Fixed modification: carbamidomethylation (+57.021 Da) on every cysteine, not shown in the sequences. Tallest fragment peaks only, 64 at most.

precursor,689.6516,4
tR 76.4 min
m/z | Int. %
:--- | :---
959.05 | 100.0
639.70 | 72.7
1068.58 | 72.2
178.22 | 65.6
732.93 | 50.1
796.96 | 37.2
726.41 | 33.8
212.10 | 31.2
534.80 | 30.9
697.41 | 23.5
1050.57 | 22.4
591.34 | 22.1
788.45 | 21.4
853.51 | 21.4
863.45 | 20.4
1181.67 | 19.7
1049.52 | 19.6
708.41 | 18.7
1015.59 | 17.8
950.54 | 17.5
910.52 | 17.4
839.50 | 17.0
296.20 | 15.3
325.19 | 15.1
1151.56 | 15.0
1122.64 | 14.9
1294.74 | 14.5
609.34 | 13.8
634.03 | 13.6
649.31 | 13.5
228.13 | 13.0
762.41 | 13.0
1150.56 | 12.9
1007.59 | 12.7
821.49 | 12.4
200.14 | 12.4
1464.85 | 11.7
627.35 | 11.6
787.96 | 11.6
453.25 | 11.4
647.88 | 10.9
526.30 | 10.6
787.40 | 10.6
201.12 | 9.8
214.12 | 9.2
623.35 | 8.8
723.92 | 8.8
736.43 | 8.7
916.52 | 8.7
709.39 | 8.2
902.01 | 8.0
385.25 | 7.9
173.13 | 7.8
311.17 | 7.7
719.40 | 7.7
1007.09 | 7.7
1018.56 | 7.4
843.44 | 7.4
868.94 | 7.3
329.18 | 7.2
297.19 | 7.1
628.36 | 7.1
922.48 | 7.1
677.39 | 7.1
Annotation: a2 (173.13) | int(NI-CO) (200.14) | b2 (201.12) | int(PN) (212.10) | int(GGV) (214.12) | int(NI) (228.13) | b3-H2O (296.20) | int(LPN) (325.19) | b4 (385.25) | int(PNIQ) (453.25) | y8++ (534.80) | y9++ (591.34) | b7-H2O (609.34) | b7 (627.35) | y16+++ (639.70) | y10++ (647.88) | y17+++ (677.39) | y11++ (697.41) | b8-H2O (708.41) | b8-NH3 (709.39) | b8 (726.41) | y12++ (732.93) | y13-H2O++ (787.96) | y13-NH3++ (788.45) | y13++ (796.96) | b9-H2O (821.49) | b9 (839.50) | y14++ (853.51) | y15-NH3++ (902.01) | y15++ (910.52) | y16-NH3++ (950.54) | y16++ (959.05) | y17-NH3++ (1007.09) | y17-NH3++ M+1 (1007.59) | y17++ (1015.59) | y8-H2O (1050.57) | y8 (1068.58) | y9 (1181.67) | y10 (1294.74) | y12 (1464.85)
Peptide call: VTIAQGGVLPNIQAVLLPKK[GG]TESHK (strong); or VTIAQGGVLPNIQAVLLPKKTESHK[GG] (very weak); or VTIAQGGVLPNIQAVLLPK[GG]KTESHK (very weak)
Too few site-determining ions to place the modification firmly.
Modifications: a diglycine remnant of ubiquitin on K20; Formula: C123H211N35O36; Monoisotopic mass: 2754.5756 Da; Precursor mass error: +0.6 ppm; Explained intensity: 74%; Residues the ladder does not order: V1-T2, I3-A4, Q5-G7, P18-K25

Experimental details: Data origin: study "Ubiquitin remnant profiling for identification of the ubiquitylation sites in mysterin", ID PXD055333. Organism of origin: Homo sapiens. Experimental condition: strain: HEK293T; material: cells; genotype: mysterin wild type overexpression; extract: K-ε-GG ubiquitin remnant peptide enrichment. Proteolytic enzyme: trypsin. Spectra were recorded on Orbitrap Fusion Lumos using HCD fragmentation.